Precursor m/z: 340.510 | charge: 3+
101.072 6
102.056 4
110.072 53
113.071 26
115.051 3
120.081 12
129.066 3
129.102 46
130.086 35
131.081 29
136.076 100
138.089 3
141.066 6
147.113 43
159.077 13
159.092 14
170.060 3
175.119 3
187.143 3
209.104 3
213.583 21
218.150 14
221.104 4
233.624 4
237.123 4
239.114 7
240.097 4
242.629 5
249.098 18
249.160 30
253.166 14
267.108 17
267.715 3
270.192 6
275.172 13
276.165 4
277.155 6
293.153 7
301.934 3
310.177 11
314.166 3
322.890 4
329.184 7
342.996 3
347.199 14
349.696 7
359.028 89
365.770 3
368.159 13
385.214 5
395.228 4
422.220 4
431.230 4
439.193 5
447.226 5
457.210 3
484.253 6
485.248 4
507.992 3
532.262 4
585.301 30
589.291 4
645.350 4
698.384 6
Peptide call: GTYLTHEAK [0.99]
Modifications: none | Explained intensity: 62% | Bonds covered: 6 of 8 | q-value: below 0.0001 | Protein: Cell adhesion molecule 3 (Cadm3, Q99N28) | Residues: 358-366 | Neutral mass: 1018.508 Da
Ions assigned:
* 147.113 = y1 +K
* 218.150 = y2 +A
* 484.253 = y4 +HE
* 242.629 = y4++
* 585.301 = y5 +T
* 293.153 = y5++
* 698.384 = y6 +L
* 349.696 = y6++
* 431.230 = y7++ +Y
* 159.077 = b2 +GT
* 129.102 = y1-H2O
* 130.086 = y1-NH3
* 329.184 = y3-H2O
* 233.624 = y4-H2O++
* 422.220 = y7-H2O++
* 141.066 = b2-H2O
* 131.081 = a2
* 221.104 = TH-H2O internal
* 239.114 = TH internal
* 249.098 = HE-H2O internal
* 249.160 = YL-CO internal
* 267.108 = HE internal
* 277.155 = YL internal
* 368.159 = THE internal
* 439.193 = THEA internal
* 102.056 = immonium E
* 110.072 = immonium H
* 136.076 = immonium Y

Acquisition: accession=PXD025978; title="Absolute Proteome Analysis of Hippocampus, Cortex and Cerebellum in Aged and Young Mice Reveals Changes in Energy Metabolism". Sampled organism(s): Mus musculus. Conditions of this sample: strain: C57BL/10J; extract: SDS lysate, MED FASP LysC and trypsin digest. The peptides come from proteins digested with trypsin. Instrument: Q Exactive HF (fragmentation by HCD).